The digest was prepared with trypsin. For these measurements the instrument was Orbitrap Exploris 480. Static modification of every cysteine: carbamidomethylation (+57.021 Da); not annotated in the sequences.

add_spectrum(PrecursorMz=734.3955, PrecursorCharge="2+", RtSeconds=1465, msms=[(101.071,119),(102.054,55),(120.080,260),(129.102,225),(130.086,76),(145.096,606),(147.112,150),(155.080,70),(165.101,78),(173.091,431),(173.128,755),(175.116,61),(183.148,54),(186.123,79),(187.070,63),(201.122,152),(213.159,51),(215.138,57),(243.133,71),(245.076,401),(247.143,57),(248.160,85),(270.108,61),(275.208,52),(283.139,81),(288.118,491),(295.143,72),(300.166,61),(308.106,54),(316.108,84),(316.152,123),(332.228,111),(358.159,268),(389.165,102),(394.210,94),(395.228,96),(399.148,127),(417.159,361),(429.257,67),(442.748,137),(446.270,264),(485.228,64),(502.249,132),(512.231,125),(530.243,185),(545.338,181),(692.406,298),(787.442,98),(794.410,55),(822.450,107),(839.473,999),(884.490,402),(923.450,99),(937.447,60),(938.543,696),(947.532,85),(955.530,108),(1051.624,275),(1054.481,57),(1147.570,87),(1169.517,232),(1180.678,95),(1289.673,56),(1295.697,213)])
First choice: TADELVFFVNGKK [secure, 99%]
Modified residues: none
Calculated monoisotopic mass: 1466.7769 Da
Precursor mass error: -0.3 ppm
Explained intensity: 71%
Backbone bonds with an ion: 11 of 12
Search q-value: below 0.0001
Marked peaks: {"y7": 839.473, "y8": 938.543, "a2": 145.096, "b3": 288.118, "b2": 173.091, "internal DE": 245.076, "b4": 417.159, "y6": 692.406, "y9": 1051.624, "internal DEL": 358.159, "y4": 446.270, "immonium F": 120.080, "y1-H2O": 129.102, "y11": 1295.697, "b5": 530.243, "y5": 545.338, "y1": 147.112, "a5": 502.249, "b4-H2O": 399.148, "b5-H2O": 512.231, "y3": 332.228, "y7-NH3": 822.450, "a4": 389.165, "b8": 923.450, "y10": 1180.678, "internal VFF": 394.210, "internal GK": 186.123, "y1-NH3": 130.086, "internal FF": 295.143, "internal EL": 243.133, "b2-H2O": 155.080, "internal AD": 187.070, "b3-H2O": 270.108, "internal NGK": 300.166, "internal EL-CO": 215.138, "internal VF": 247.143, "immonium E": 102.054, "y2": 275.208, "internal LV": 213.159}
Probably mixed in: FCGTFRPAPLVAPGNQVTLR (3+), giving y1 175.116, b2 308.106, y7 787.442, y8 884.490, y9 955.530, b10 1147.570